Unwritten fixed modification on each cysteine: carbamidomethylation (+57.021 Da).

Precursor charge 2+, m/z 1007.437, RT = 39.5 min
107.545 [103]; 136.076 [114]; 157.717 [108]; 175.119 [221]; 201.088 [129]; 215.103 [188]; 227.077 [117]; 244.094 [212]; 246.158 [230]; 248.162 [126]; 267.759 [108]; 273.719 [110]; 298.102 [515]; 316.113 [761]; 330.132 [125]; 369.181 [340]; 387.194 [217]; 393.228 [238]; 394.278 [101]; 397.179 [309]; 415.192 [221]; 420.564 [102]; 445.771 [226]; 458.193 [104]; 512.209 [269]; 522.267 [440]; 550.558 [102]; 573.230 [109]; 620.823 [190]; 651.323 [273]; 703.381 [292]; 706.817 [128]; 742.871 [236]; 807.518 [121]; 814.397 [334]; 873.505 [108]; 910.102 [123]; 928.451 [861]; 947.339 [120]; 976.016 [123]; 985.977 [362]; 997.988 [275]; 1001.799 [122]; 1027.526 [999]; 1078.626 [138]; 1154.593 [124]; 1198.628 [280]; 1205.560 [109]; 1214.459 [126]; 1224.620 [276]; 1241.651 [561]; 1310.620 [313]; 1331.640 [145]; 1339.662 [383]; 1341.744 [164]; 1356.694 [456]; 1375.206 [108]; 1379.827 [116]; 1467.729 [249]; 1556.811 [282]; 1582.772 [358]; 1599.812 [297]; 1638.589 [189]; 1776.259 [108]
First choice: EADVDQ[+0.9840]DGRVNYEEFAR (medium); or EADVDQDGRVNYEEFAR selected as M+1 (very low)
From protein: Calmodulin-like protein 5 (CALML5, Q9NZT1)
Precursor neutral mass: 2012.859 Da
What each peak is (best match):
m/z 175.119: y1
m/z 246.158: y2
m/z 393.228: y3
m/z 522.267: y4
m/z 201.088: b2
m/z 316.113: b3
m/z 298.102: b3-H2O
m/z 397.179: b4-H2O
m/z 136.076: immonium Y

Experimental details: Biological source: Homo sapiens. Digestion protease: trypsin. Peptide fragmentation: HCD.